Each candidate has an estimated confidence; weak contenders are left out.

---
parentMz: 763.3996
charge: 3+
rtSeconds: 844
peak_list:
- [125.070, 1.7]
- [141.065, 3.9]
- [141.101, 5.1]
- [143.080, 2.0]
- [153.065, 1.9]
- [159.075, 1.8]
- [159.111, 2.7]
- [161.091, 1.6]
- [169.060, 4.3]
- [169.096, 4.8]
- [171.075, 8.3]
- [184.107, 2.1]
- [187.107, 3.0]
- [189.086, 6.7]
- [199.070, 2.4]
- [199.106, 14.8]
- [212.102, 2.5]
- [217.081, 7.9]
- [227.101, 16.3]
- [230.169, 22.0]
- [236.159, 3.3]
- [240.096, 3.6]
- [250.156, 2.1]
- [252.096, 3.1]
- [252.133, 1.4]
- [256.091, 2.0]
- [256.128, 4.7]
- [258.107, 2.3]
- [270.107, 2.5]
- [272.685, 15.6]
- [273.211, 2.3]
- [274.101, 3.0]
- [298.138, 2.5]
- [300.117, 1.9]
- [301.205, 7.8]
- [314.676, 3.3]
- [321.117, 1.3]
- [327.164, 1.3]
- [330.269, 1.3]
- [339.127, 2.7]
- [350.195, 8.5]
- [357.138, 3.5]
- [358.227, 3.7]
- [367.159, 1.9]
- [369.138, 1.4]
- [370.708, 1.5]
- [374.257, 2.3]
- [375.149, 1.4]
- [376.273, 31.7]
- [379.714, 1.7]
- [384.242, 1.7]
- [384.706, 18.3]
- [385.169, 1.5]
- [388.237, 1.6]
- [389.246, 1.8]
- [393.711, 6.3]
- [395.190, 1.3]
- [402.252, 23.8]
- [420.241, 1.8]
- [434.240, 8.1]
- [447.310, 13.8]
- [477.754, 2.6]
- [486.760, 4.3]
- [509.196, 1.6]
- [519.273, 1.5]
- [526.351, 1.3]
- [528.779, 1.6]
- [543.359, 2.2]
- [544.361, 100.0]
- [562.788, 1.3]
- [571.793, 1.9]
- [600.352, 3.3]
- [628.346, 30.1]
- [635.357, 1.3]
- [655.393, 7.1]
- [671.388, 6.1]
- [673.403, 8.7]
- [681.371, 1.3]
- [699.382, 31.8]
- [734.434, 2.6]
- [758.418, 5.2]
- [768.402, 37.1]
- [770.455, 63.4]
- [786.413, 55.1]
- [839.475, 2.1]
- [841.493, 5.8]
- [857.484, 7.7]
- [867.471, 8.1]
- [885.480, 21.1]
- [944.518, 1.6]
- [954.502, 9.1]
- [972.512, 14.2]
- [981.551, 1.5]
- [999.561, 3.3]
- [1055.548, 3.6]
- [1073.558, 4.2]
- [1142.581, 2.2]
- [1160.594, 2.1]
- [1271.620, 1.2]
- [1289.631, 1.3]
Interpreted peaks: 376.273 is y1 +K[+229.1629], 447.310 is y2 +A, 544.361 is y3 +P, 272.685 is y3²⁺, 673.403 is y4 +E, 770.455 is y5 +P, 841.493 is y6 +A, 999.561 is y8 +GT, 301.205 is b1 +[+229.1629]-A, 402.252 is b2 +T, 628.346 is b4 +PE, 699.382 is b5 +A, 786.413 is b6 +S, 885.480 is b7 +V, 972.512 is b8 +S, 1073.558 is b9 +T, 1160.594 is b10 +S, 1289.631 is b11 +E, 526.351 is y3-H2O, 655.393 is y4-H2O, 981.551 is y8-H2O, 384.242 is b2-H2O, 681.371 is b5-H2O, 768.402 is b6-H2O, 867.471 is b7-H2O, 954.502 is b8-H2O, 1055.548 is b9-H2O, 1142.581 is b10-H2O, 1271.620 is b11-H2O, 273.211 is a1, 374.257 is a2, 600.352 is a4, 671.388 is a5, 758.418 is a6, 857.484 is a7, 944.518 is a8, 141.065 is int(AS-H2O), 141.101 is int(AP-CO), 159.075 is int(AS), 159.111 is int(SV-CO), 161.091 is int(ST-CO), 169.096 is int(AP), 171.075 is int(ST-H2O), 187.107 is int(SV), 189.086 is int(ST), 199.070 is int(SE-H2O), 199.106 is int(TP), 217.081 is int(SE), 227.101 is int(PE), 256.091 is int(SEG-H2O), 274.101 is int(SEG), 298.138 is int(PEA), 327.164 is int(GTAP), 375.149 is int(TSEG), 385.169 is int(PEAS), 395.190 is int(APEP), 230.169 is whole tag
Candidate: [+229.1629]-ATPEASVSTSEGTAPEPAK[+229.1629]
Est. probability: 99%
Alternatives: none
Modified residues: a TMT 6/10/11-plex tag on the N-terminus and a TMT 6/10/11-plex tag on K19 | Monoisotopic mass: 2287.1949 Da | Error: -7.8 ppm | Matched intensity: 83% | Observed mass: 2287.177 Da

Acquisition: The sample was digested using trypsin. MS/MS fragmentation: HCD.